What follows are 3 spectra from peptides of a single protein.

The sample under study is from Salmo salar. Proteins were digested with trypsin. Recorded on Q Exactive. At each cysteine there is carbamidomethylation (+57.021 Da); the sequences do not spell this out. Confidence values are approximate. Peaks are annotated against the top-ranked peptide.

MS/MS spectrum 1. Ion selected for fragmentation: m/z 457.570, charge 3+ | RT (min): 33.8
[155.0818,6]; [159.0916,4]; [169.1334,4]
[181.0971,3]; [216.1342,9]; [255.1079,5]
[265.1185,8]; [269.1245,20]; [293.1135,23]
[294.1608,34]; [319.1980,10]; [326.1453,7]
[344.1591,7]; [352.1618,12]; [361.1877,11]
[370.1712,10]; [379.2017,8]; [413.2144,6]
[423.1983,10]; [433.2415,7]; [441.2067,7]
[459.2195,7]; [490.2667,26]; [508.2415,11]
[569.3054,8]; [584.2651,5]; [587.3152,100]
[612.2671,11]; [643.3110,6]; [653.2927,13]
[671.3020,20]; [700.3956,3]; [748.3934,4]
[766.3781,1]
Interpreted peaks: 319.20 = y3 | 433.24 = y4 | 490.27 = y5 | 587.32 = y6 | 294.16 = y6++ | 700.40 = y7 | 216.13 = b2 | 379.20 = b3 | 508.24 = b4 | 671.30 = b5 | 569.31 = y6-H2O | 361.19 = b3-H2O | 181.10 = b3-H2O++ | 653.29 = b5-H2O | 766.38 = b6-H2O | 643.31 = a5 | 155.08 = internal-PG | 265.12 = internal-YE-CO | 269.12 = internal-PGN | 293.11 = internal-YE | 344.16 = internal-GNTA | 370.17 = internal-PGNT | 441.21 = internal-PGNTA
Potential peptides: {"SKYEYLPGNTAK": "99%"}

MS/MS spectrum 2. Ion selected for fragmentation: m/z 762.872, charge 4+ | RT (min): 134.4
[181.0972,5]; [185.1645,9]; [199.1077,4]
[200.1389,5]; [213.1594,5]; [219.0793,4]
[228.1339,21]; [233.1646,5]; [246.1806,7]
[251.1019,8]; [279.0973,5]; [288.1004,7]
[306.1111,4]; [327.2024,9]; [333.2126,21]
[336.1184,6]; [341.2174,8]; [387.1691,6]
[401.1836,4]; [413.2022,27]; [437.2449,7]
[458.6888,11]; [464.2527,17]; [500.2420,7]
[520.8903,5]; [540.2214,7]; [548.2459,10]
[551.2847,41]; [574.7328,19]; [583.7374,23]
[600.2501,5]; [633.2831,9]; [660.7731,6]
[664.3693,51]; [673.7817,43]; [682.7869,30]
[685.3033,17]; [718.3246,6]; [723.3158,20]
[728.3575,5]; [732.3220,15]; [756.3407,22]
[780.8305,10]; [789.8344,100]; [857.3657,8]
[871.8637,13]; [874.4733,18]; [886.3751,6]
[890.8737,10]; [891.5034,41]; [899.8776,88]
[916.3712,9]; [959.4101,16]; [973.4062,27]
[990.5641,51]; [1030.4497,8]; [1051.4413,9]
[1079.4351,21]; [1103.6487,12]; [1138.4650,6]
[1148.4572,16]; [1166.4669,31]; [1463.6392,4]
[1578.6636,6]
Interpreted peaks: 246.18 = y2 | 333.21 = y3 | 464.25 = y4 | 551.28 = y5 | 664.37 = y6 | 891.50 = y8 | 990.56 = y9 | 1103.65 = y10 | 548.25 = b4 | 685.30 = b5 | 756.34 = b6 | 916.37 = b7 | 458.69 = b7++ | 1079.44 = b8 | 540.22 = b8++ | 1166.47 = b9 | 583.74 = b9++ | 682.79 = b11++ | 1463.64 = b12 | 732.32 = b12++ | 1578.66 = b13 | 789.83 = b13++ | 899.88 = b15++ | 600.25 = b15+++ | 973.41 = b16++ | 874.47 = y8-NH3 | 437.24 = y8-H2O++ | 1148.46 = b9-H2O | 574.73 = b9-H2O++ | 673.78 = b11-H2O++ | 723.32 = b12-H2O++ | 780.83 = b13-H2O++ | 890.87 = b15-H2O++ | 1051.44 = a8 | 1138.47 = a9 | 181.10 = internal-PT-H2O | 185.16 = internal-IV-CO | 199.11 = internal-PT | 200.14 = internal-VQ-CO | 213.16 = internal-IV | 219.08 = internal-SM | 228.13 = internal-VQ | 251.10 = internal-YS | 279.10 = internal-DY | 288.10 = internal-SMS-H2O | 306.11 = internal-SMS | 327.20 = internal-VQV | 336.12 = internal-DYG | 341.22 = internal-IVQ | 413.20 = internal-PTVD | 633.28 = internal-PTVDYG
Potential peptides: {"DRFEHACYSPTVDYGFIVQVISMSVK": "99%"}

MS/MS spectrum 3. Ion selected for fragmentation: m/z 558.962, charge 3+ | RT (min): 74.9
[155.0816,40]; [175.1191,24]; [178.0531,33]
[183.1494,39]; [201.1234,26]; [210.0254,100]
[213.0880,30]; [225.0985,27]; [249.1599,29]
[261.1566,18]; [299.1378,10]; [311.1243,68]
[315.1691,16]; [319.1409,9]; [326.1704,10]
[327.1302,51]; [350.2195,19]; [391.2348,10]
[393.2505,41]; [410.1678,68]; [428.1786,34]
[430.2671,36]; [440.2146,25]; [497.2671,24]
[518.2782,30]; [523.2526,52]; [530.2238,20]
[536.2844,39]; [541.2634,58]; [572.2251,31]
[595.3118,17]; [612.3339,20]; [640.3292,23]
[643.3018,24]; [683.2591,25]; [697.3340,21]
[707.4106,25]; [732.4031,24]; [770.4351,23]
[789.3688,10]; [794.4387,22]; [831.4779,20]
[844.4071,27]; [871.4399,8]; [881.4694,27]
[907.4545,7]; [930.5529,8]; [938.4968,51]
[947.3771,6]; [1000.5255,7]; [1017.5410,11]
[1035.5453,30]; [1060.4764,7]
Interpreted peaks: 393.25 = y3 | 707.41 = y6 | 794.44 = y7 | 881.47 = y8 | 938.50 = y9 | 1035.55 = y10 | 518.28 = y10++ | 326.17 = b3 | 440.21 = b4 | 541.26 = b5 | 640.33 = b6 | 1017.54 = y10-H2O | 523.25 = b5-H2O | 183.15 = a2 | 612.33 = a6 | 315.17 = internal-NTV | 327.13 = internal-PDN | 428.18 = internal-PDNT | 530.22 = internal-PGSSSN
Potential peptides: {"LPDNTVPGSSSNIFVK": "99%"}

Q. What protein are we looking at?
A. Complement C4 (LOC106573398, A0ABM3EVL7).